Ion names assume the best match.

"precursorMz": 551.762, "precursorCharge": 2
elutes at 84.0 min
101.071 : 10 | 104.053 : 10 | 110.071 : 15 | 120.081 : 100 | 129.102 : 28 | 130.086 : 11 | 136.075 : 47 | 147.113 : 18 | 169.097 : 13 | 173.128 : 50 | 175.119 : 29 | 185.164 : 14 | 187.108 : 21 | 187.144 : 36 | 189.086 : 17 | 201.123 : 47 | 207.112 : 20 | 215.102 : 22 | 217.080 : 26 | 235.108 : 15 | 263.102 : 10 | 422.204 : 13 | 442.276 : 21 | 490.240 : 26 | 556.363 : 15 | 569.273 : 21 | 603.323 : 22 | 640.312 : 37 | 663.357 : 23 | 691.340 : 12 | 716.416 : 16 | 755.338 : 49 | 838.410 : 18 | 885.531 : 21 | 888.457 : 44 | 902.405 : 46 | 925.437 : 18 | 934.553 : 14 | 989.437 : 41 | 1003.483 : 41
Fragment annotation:
147.113,y1
422.204,y3
569.273,y4
640.312,y5
755.338,y6
902.405,y7
989.437,y8
201.123,b2
129.102,y1-H2O
130.086,y1-NH3
691.340,y6-CH4SO
838.410,y7-CH4SO
925.437,y8-CH4SO
173.128,a2
207.112,SF-CO internal
235.108,SF internal
263.102,FD internal
101.071,immonium Q
104.053,immonium M
120.081,immonium F
Candidates, best first:
1. LSFDAFM(ox)QK (high)
Mods: oxidation on M7 | Matched intensity: 54% | Backbone bonds with an ion: 7 of 8 | Observed mass: 1101.509 Da | Order not shown by the fragments: M7-Q8

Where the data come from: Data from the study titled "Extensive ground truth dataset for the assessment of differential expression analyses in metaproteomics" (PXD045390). The proteins were cleaved with trypsin. MS2 spectra: HCD, acquired on Orbitrap Exploris 480.